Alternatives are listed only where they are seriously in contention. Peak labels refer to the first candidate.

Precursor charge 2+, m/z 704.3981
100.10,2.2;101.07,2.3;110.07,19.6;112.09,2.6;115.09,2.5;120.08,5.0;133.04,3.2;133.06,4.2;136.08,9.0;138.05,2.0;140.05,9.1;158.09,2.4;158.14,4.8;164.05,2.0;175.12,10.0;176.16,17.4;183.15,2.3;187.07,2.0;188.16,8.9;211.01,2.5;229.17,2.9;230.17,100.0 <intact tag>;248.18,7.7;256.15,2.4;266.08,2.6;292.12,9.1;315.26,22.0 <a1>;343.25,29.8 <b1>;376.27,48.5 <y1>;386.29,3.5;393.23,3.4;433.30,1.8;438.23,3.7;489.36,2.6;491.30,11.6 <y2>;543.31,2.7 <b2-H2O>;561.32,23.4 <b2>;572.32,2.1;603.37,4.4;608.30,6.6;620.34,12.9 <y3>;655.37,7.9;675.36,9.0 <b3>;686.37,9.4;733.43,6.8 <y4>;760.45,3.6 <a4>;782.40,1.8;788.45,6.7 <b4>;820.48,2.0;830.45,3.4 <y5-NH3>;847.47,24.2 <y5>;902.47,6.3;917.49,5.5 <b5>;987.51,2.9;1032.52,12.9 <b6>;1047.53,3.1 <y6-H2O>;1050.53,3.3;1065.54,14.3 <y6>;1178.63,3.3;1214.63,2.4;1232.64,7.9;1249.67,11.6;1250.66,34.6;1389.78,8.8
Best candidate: [+229.1629]-IW[+31.9898]NIEDK[+229.1629], probability 90%
Mods: a TMT 6/10/11-plex tag on the N-terminus, dioxidation on W2 and a TMT 6/10/11-plex tag on K7 | Elemental formula: C58[13C]8H104N12[15N]2O19 | Monoisotopic mass: 1406.7811 Da | Mass error: +0.4 ppm | Matched intensity: 56% | Protein: Actin-interacting protein 1 (NEMVEDRAFT_v1g164461, A7RZB4) | Protein positions: 264-270 | Organism: Nematostella vectensis | Measured neutral mass: 1406.782 Da

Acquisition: Sample organism: Nematostella vectensis. Sample conditions: material: decellularized mesoglea (extracellular matrix). Proteins were digested with trypsin. The mass spectrometer was Q Exactive.